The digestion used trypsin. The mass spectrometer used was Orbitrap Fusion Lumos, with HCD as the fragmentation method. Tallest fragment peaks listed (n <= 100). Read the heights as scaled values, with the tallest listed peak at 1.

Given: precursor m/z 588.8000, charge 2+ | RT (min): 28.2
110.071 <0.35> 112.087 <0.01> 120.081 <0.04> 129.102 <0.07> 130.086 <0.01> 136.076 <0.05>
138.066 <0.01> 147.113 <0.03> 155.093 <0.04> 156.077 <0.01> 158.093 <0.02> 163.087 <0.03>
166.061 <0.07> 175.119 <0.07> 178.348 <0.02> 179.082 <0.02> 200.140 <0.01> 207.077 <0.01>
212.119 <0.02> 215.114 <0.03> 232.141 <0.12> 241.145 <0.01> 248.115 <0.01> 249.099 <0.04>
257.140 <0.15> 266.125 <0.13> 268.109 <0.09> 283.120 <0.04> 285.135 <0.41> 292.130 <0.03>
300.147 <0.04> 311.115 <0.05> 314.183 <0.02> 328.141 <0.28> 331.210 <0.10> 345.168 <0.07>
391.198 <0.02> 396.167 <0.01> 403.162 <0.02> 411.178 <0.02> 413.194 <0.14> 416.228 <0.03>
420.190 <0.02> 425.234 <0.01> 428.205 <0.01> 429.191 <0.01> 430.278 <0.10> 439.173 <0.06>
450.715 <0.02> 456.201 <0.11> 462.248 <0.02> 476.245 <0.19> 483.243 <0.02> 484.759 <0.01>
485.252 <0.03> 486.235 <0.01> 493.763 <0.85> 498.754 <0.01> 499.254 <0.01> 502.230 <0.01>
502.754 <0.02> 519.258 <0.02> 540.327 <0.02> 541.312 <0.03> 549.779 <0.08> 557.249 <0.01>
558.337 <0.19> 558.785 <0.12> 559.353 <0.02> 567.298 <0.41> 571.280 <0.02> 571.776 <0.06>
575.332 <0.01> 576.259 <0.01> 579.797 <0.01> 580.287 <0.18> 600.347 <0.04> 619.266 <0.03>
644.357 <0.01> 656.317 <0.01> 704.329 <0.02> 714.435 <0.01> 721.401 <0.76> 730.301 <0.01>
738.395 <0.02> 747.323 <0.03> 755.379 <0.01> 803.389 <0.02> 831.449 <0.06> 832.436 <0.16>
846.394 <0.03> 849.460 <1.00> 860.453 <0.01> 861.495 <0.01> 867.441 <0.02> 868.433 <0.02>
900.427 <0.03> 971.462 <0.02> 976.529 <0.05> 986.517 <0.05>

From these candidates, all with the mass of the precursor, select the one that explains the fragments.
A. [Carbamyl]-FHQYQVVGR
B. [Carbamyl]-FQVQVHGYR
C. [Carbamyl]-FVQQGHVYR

A
Matched b and y ions stand at 15 for A, 3 for B and 3 for C.

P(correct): 0.85
Assignments: 110.071 is imm H | 112.087 is imm R-NH3 | 120.081 is imm F | 136.076 is imm Y | 158.093 is y1-NH3 | 163.087 is a1 | 175.119 is y1 | 215.114 is y2-NH3 | 232.141 is y2 | 266.125 is int. HQ | 292.130 is int. QY | 300.147 is a2 | 314.183 is y3-NH3 | 328.141 is b2 | 331.210 is y3 | 391.198 is int. YQV | 420.190 is int. QYQ | 425.234 is y7²⁺ | 428.205 is a3 | 429.191 is int. HQY | 430.278 is y4 | 439.173 is b3-NH3 | 456.201 is b3 | 485.252 is y8-NH3²⁺ | 493.763 is y8²⁺ | 519.258 is int. QYQV | 541.312 is y5-NH3 | 557.249 is int. HQYQ | 558.337 is y5 | 579.797 is prec-H2O²⁺ | 580.287 is prec-NH3²⁺ | 619.266 is b4 | 721.401 is y6 | 730.301 is b5-NH3 | 747.323 is b5 | 832.436 is y7-NH3 | 846.394 is b6 | 849.460 is y7 | 986.517 is y8